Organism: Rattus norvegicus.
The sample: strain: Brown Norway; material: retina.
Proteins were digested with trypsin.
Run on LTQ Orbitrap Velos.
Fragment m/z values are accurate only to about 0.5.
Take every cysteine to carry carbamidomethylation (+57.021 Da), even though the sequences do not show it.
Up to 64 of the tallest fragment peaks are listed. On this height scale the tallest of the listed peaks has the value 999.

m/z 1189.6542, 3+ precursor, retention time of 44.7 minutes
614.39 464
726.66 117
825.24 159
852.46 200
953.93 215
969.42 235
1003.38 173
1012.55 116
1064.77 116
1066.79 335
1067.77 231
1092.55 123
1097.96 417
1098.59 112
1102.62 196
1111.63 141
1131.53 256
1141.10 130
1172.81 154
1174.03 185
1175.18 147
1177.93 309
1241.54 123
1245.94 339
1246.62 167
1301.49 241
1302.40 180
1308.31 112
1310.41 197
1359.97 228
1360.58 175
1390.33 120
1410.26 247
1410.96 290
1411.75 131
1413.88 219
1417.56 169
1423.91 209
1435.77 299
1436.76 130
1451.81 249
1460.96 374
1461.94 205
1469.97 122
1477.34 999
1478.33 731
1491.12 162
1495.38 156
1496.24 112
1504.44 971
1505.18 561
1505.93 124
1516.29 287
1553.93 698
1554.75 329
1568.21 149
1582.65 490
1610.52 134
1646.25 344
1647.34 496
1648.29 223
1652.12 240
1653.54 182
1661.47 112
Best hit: YIAIVSTTVETKEPEKEIRPALELLEPIEQK
Reliability: 99%
Modifications: none | Formula: C161H268N38O52 | Monoisotopic mass: 3565.9495 Da | Precursor mass error: -2.4 ppm | Matched intensity: 49% | Source protein: Rab GDP dissociation inhibitor beta (Gdi2, P50399) | Organism: Rattus norvegicus | Observed mass: 3565.941 Da
Annotated peaks:
y5: 614.39
y8: 969.42
y9: 1098.59
y16 2+: 953.93
y18 2+: 1066.79
y19 2+: 1131.53
y21 2+: 1245.94
y22 2+: 1310.41
y23 2+: 1359.97
y24 2+: 1410.26
y25 2+: 1460.96
y26 2+: 1504.44
y26 3+: 1003.38
y27 2+: 1553.93
y28 2+: 1610.52
y29 2+: 1646.25
y29 3+: 1097.96
b13: 1435.77
b26 2+: 1477.34
b28 2+: 1582.65
b29 2+: 1647.34
b13 isotope: 1436.76